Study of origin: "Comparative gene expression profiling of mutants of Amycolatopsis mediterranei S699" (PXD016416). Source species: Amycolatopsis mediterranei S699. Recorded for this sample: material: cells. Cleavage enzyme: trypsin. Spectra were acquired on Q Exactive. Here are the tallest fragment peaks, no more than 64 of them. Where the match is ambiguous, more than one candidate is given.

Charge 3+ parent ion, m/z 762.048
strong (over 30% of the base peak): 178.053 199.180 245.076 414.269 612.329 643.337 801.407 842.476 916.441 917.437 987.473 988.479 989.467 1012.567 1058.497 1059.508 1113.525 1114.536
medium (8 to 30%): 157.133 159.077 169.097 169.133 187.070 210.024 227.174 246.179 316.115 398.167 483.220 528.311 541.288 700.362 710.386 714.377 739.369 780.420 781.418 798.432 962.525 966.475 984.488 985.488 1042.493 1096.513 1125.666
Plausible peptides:
1. LLDQAASVADELAADSADNPAVK (prob. 0.99)
Elemental formula: C96H158N26O38 | Explained intensity: 52% | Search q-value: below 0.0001 | Protein: Glucose-6-phosphate isomerase (RAM_14265, A0A9R0NVF2) | Location: 222-244 | Precursor neutral mass: 2283.122 Da
Ions assigned: 159.077 [int(AS)]; 169.097 [int(PA)]; 187.070 [int(AD)]; 199.180 [a2]; 227.174 [b2]; 245.076 [int(DE)]; 246.179 [y2]; 316.115 [int(ADE)]; 398.167 [int(ADNP)]; 414.269 [y4]; 528.311 [y5]; 541.288 [b5]; 612.329 [b6]; 643.337 [y6]; 714.377 [y7]; 780.420 [b8-H2O]; 781.418 [b8-NH3]; 798.432 [b8]; 801.407 [y8]; 916.441 [y9]; 966.475 [b10-H2O]; 984.488 [b10]; 987.473 [y10]; 1058.497 [y11]; 1096.513 [b11-NH3]; 1113.525 [b11]